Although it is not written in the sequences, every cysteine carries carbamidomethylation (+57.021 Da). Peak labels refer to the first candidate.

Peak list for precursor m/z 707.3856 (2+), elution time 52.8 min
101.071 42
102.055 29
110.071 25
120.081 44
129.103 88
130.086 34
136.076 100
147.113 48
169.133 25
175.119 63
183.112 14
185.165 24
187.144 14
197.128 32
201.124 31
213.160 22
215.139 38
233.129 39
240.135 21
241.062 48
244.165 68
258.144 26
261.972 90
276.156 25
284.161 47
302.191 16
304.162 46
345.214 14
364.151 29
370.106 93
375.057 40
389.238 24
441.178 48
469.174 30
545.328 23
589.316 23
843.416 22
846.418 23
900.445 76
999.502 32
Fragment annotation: y1 175.119; y2 304.162; y7 843.416; y8 900.445; y9 999.502; b2 201.124; b2-H2O 183.112; b3-H2O 284.161; Imm-E 102.055
Peptide call: LSTLVGPVVEDER
Confidence in the match: 0.99
PTMs: none; Calculated mass: 1412.7511 Da; Cleavages seen: 6 of 12; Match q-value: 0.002; Order not shown by the fragments: L1-S2, T3-L4, P7-D11

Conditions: Organism: Phaeodactylum tricornutum. Sample details: strain: Pt1 CCMP2561; material: cells; time: 7 days. Enzyme used for proteolysis: trypsin. Spectra were acquired by HCD fragmentation; the instrument was Q Exactive HF.